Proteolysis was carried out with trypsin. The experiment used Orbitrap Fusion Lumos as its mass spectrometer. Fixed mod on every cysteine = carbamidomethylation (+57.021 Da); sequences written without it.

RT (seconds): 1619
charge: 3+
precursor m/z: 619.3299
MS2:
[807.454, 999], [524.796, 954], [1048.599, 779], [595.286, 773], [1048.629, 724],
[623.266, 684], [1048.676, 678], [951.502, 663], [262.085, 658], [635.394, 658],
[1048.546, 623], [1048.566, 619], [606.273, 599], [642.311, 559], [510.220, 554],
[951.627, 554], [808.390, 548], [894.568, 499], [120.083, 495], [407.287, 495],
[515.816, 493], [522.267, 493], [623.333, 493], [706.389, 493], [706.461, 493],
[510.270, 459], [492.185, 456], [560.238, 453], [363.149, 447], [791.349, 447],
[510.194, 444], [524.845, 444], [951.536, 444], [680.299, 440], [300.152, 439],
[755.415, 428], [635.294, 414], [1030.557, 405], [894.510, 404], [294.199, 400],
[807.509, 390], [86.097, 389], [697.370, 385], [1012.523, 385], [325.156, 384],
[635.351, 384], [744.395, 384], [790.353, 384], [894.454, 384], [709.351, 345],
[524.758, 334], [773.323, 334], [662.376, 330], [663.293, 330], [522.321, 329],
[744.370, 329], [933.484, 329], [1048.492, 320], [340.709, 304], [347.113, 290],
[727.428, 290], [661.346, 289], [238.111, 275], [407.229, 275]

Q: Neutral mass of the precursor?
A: Multiplying (m/z − 1.00728) by 3 gives a neutral mass of 1854.968 Da.

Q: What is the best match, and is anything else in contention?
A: FTNM(+15.99)LGQPGSTALDLFK
Confidence: confident

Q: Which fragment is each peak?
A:
  86.10 Imm-L/I
  120.08 Imm-F
  300.15 ALD internal
  363.15 b3
  492.19 b4-H2O
  510.19 b4
  522.27 y4
  524.80 y10++
  595.29 a5
  606.27 b5-NH3
  623.27 b5
  635.39 y5
  663.29 b6-NH3
  680.30 b6
  706.39 y6
  744.37 b7-CH4SO
  790.35 b7-H2O
  791.35 b7-NH3
  807.45 y7
  808.39 b7
  894.51 y8
  933.48 y9-H2O
  951.50 y9
  1030.56 y10-H2O
  1048.57 y10

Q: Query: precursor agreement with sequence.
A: With a calculated m/z of 619.3135, the error comes to +26.5 ppm.

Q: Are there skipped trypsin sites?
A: Count: 0.

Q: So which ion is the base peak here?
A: The peak at m/z 807.454 comes from y7, that is, the last 7 residues (TALDLFK), charge 1+.